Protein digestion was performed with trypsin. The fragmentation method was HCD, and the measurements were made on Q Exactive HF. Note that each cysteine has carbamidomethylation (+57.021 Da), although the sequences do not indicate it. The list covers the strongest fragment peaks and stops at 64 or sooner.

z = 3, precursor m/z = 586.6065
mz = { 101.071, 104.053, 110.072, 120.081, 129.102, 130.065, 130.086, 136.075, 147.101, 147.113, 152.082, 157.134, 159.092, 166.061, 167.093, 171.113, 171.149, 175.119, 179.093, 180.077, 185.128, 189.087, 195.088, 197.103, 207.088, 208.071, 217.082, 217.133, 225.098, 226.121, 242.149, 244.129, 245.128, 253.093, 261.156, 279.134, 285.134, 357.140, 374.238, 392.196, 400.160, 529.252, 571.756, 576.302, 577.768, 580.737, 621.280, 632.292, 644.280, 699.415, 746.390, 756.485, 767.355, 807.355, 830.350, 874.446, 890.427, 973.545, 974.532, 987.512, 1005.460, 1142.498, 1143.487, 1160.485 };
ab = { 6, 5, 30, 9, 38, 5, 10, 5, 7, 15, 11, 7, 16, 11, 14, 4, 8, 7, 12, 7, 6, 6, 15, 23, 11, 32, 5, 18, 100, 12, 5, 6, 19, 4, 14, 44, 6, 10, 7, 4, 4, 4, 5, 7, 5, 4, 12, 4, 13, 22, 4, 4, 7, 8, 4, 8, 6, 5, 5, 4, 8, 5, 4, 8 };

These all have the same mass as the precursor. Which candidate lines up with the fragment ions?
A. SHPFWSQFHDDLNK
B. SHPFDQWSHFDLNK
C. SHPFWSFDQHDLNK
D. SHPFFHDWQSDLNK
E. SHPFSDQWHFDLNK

D, namely SHPFFHDWQSDLNK.

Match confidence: firm
Peak annotations: 147.113 = y1; 261.156 = y2; 374.238 = y3; 576.302 = y5; 890.427 = y7; 1005.460 = y8; 571.756 = y9²⁺; 767.355 = y12²⁺; 225.098 = b2; 129.102 = y1-H2O; 130.086 = y1-NH3; 244.129 = y2-NH3; 207.088 = b2-H2O; 197.103 = a2; 392.196 = int(PFF); 400.160 = int(FHD); 529.252 = int(HPFF); 644.280 = int(PFFHD); 101.071 = imm Q; 110.072 = imm H; 120.081 = imm F; 159.092 = imm W